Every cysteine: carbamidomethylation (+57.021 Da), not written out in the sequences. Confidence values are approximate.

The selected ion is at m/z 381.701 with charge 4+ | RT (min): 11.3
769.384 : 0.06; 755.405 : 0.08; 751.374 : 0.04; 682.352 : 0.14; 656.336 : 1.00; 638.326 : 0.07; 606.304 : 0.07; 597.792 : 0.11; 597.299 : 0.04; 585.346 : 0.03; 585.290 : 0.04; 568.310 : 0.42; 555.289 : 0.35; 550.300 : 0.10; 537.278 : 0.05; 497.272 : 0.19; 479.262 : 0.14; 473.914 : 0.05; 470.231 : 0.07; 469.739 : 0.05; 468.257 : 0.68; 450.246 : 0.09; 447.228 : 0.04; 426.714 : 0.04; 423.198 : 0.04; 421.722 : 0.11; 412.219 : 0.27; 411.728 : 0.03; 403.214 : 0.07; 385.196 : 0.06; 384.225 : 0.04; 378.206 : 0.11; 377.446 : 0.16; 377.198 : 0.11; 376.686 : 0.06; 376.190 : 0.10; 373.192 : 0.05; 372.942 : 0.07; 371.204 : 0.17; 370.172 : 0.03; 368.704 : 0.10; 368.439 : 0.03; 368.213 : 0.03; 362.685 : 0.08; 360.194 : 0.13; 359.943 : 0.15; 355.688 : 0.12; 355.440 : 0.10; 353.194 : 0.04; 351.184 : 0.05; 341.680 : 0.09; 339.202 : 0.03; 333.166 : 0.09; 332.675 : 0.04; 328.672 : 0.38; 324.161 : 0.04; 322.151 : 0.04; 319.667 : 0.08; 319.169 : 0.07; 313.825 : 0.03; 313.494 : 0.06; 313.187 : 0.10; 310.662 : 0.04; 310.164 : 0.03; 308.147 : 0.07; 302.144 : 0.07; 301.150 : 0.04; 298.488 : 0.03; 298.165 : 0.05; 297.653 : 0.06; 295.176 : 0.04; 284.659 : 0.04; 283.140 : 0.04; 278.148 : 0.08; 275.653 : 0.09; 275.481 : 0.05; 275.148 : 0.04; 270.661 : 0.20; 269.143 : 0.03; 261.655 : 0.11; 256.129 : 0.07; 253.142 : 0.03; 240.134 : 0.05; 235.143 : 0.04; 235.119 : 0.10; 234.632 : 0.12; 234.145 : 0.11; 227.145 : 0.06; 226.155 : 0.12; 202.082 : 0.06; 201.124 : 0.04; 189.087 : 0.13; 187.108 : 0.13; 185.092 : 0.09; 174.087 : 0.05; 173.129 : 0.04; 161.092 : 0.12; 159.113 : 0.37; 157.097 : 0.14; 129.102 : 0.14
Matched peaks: y2 +SK = 234.145; y3 +H = 371.204; y4 +P = 468.257; y4^2+ = 234.632; y5 +S = 555.289; y5^2+ = 278.148; y6 +T = 656.336; y6^2+ = 328.672; y7 +V = 755.405; y7^2+ = 378.206; y8^2+ +S = 421.722; y12^2+ = 606.304; y14^4+ +PK = 359.943; b2 +SP = 185.092; b3 +K = 313.187; b3^2+ = 157.097; b5 +PS = 497.272; b6 +A = 568.310; b6^2+ = 284.659; b7 +N = 682.352; b7^2+ = 341.680; b8 +S = 769.384; b8^2+ = 385.196; y1-H2O = 129.102; y3-H2O = 353.194; y4-H2O = 450.246; y5-H2O = 537.278; y5-H2O^2+ = 269.143; y6-H2O = 638.326; y6-H2O^2+ = 319.667; y9-H2O^2+ = 469.739; y9-NH3^2+ = 470.231; y12-H2O^2+ = 597.299; y12-NH3^2+ = 597.792; b3-H2O = 295.176; b5-H2O = 479.262; b5-H2O^2+ = 240.134; b6-H2O = 550.300; b6-H2O^2+ = 275.653; b7-H2O^2+ = 332.675; b7-NH3^2+ = 333.166; b8-H2O = 751.374; b8-H2O^2+ = 376.190; b8-NH3^2+ = 376.686; parent-H2O^4+ = 377.198; parent-NH3^4+ = 377.446; int(SV-CO) = 159.113; int(TS-CO) = 161.092; int(VT-CO) = 173.129; int(NS-CO) = 174.087; int(SV) = 187.108; int(TS) = 189.087; int(VT) = 201.124; int(NS) = 202.082; int(PK) = 226.155; int(PH) = 235.119; int(PSA) = 256.129; int(NSV-H2O) = 283.140; int(NSV) = 301.150; int(SPH) = 322.151; int(PSAN) = 370.172; int(KPSA) = 384.225; int(TSPH) = 423.198; y14^4+ 13C = 360.194
Possible peptides:
1. SPKPSANSVTSPHSK: almost certain
Observed mass: 1522.775 Da; Stretches of unproven order: P4-S5, S14-K15

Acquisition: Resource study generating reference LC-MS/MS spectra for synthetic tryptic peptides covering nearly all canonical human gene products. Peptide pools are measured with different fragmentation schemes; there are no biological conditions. The sample: run type: standard. Fragmented by HCD. Origin: chemical peptide synthesis.